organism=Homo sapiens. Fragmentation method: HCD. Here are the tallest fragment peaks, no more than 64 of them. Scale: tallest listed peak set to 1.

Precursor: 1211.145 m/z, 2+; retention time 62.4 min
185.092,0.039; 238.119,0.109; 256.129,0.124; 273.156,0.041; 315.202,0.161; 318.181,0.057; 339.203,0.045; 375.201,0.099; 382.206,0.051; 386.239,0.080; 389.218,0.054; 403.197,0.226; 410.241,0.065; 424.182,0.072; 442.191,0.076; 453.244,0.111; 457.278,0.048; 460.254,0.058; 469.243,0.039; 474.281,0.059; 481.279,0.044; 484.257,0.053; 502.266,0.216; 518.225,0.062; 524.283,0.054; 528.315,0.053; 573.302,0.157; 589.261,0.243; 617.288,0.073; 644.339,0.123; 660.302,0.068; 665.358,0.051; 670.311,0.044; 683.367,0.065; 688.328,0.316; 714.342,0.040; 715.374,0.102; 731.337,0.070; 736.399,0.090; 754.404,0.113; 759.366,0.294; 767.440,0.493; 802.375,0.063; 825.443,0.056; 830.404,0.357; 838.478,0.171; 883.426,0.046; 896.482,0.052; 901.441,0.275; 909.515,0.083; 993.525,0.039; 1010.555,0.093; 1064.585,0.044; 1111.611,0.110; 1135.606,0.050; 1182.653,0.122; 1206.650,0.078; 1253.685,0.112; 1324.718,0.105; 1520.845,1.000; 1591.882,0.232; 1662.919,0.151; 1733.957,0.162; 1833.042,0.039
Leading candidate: ADPSAFVAAAPVAAATTAAPAAAAAPAK
Confidence in the match: 0.99
Alternative assignments: nothing close
PTMs: none
Theoretical neutral mass: 2420.2700 Da
Explained intensity: 76%
Bonds covered: 18 of 27
Source protein: Large ribosomal subunit protein uL10 (RPLP0, P05388)
Position in protein: 270-297
Species: Homo sapiens
Precursor neutral mass: 2420.275 Da
What each peak is:
  185.092 PS internal
  256.129 a3
  315.202 y3
  318.181 AFV internal
  339.203 AAPV internal
  382.206 PAAAA internal
  386.239 y4
  389.218 AFVA internal
  403.197 PSAF internal
  410.241 PVAAA internal
  424.182 b5-H2O
  442.191 b5
  453.244 PAAAAA internal
  457.278 y5
  502.266 PSAFV internal
  528.315 y6
  573.302 PSAFVA internal
  589.261 b6
  688.328 b7
  759.366 b8
  767.440 y9
  830.404 b9
  838.478 y10
  883.426 b10-H2O
  901.441 b10
  909.515 y11
  1010.555 y12
  1111.611 y13
  1182.653 y14
  1253.685 y15
  1324.718 y16
  1520.845 y18
  1591.882 y19
  1662.919 y20
  1733.957 y21